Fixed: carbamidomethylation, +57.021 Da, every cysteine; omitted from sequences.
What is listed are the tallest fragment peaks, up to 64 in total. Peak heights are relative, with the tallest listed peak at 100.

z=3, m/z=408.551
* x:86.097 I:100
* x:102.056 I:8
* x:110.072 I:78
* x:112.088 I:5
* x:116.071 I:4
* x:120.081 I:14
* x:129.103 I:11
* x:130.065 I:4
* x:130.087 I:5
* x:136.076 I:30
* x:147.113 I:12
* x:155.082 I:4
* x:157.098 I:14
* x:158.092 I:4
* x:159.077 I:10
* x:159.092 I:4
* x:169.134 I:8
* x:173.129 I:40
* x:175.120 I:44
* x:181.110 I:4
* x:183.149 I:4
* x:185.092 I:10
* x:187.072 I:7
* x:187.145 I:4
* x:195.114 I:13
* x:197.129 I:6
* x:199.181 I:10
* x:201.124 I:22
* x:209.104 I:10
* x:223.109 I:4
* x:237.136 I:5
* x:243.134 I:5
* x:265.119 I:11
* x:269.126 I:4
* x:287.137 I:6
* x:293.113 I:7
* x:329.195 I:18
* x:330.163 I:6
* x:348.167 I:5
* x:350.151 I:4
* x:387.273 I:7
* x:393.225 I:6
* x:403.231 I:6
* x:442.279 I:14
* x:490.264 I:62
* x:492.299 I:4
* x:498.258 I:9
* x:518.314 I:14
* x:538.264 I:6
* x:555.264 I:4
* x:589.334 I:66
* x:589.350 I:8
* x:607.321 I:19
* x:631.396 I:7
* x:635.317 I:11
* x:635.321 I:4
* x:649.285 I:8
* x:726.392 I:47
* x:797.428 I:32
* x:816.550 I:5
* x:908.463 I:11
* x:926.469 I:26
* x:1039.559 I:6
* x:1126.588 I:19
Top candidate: TLADHPDISVR
Assignment confidence: fairly confident
Modified residues: none
Share of listed intensity explained: 36%
Cleavages seen: 3 of 10
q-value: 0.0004
Protein match: BrtM (brtM, A0A7D4WZ07)
Assigned peaks: 175.120 [y1]; 589.334 [y5]; 538.264 [b5]; 635.317 [b6]; 158.092 [y1-17]; 197.129 [b2-18]; 187.145 [a2]; 607.321 [a6]; 86.097 [L/I immonium]; 110.072 [H immonium]; 112.088 [R-17 immonium]

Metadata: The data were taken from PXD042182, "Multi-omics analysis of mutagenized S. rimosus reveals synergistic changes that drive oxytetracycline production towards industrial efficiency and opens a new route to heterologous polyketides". Taxonomy: Streptomyces rimosus subsp. rimosus. Multi-omics comparison of wild-type Streptomyces rimosus with a classical-mutagenesis oxytetracycline hyperproducer, and a derivative in which the oxytetracycline cluster was deleted, grown in mannitol minimal medium. Label-free proteomes were taken during the oxytetracycline production phase (24 h) in biological triplicates. The runs here are MaxQuant peak-list partitions that each contain spectra from all samples. The sample: material: cells. enzyme=trypsin. Data were collected on Q Exactive HF. Peaks come from MaxQuant's processed lists, in which most multiply charged fragments are given as 1+.